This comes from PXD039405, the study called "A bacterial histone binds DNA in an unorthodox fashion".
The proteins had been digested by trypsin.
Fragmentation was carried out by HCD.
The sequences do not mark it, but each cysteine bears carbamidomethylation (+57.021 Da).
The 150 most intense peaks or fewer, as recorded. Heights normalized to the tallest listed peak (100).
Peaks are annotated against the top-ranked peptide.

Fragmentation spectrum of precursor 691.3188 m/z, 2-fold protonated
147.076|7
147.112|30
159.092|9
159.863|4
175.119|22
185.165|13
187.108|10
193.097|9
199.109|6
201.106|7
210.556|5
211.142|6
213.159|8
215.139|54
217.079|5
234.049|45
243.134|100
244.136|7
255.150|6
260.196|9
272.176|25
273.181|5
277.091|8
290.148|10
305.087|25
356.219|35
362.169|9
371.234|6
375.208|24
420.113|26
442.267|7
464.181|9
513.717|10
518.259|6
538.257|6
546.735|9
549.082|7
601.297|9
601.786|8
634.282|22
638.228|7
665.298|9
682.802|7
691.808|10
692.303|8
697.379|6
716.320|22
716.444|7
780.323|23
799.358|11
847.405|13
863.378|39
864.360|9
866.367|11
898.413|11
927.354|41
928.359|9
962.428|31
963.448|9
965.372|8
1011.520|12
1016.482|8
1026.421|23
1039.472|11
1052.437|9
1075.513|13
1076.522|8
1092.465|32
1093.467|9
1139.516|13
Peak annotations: y1 175.119; y2 290.148; y4 518.259; y5 665.298; y6 780.323; y7 927.354; y7²⁺ 464.181; y8 1026.421; y8²⁺ 513.717; y9 1139.516; b2 243.134; b3 356.219; y5-CH4SO 601.297; y6-CH4SO 716.320; y8-CH4SO 962.428; y9-CH4SO 1075.513; a2 215.139; precursor-NH3²⁺ 682.802; b2 M+1 244.136; y7 M+1 928.359; y9-CH4SO M+1 1076.522
Best candidate: LELVM[+15.9949]DM[+15.9949]EVDR (prob. 99%)
PTMs: oxidation on M5 and oxidation on M7 | Explained intensity: 44% | Cleavages seen: 8 of 10 | Observed mass: 1380.623 Da